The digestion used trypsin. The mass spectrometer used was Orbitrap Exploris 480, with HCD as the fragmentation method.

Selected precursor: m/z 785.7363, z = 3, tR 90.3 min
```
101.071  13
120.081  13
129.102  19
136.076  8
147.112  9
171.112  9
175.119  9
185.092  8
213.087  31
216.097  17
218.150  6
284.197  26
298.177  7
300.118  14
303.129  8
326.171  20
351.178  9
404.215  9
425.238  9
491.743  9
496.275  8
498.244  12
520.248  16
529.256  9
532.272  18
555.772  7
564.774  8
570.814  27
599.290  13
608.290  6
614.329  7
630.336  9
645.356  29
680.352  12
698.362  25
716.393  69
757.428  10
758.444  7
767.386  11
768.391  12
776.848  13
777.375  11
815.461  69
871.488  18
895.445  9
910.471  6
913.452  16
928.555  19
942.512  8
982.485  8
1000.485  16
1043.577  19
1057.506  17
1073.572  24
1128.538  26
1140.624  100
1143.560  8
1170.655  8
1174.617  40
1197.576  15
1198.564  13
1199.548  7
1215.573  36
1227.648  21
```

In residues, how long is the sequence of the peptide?
Residue count: 24.

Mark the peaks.
y1 +K	147.112
y2 +A	218.150
y4 +DA	404.215
y5 +Q	532.272
y6 +L	645.356
y7 +A	716.393
y8 +V	815.461
y10 +DI	1043.577
y11 +P	1140.624
y11++	570.814
y12 +S	1227.648
y12++	614.329
b4	351.178
b5 +F	498.244
b6 +T	599.290
b7 +V	698.362
b9 +SQ	913.452
b10 +S	1000.485
b11 +G	1057.506
b11++	529.256
b12 +A	1128.538
b12++	564.774
b13 +S	1215.573
b13++	608.290
y1-H2O	129.102
b7-H2O	680.352
b8-H2O	767.386
b9-H2O	895.445
b10-H2O++	491.743
b11-H2O++	520.248
b12-H2O++	555.772
int. VA	171.112
int. SP	185.092
int. PD	213.087
int. SQ	216.097
int. IVA	284.197
int. SPD	300.118
int. SQS	303.129
int. PDI	326.171
int. PDIV	425.238
int. PDIVA	496.275
Imm-Q	101.071
Imm-F	120.081

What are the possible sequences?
{"GGVHFTVSQSGASPDIVALQDAAK": "almost certain"}

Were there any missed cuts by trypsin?
None were missed.

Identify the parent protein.
Aminotransferase (RL4603, Q1MAF2, Rhizobium johnstonii), residues 91 to 114; the same sequence is also encoded elsewhere (other genes: 12).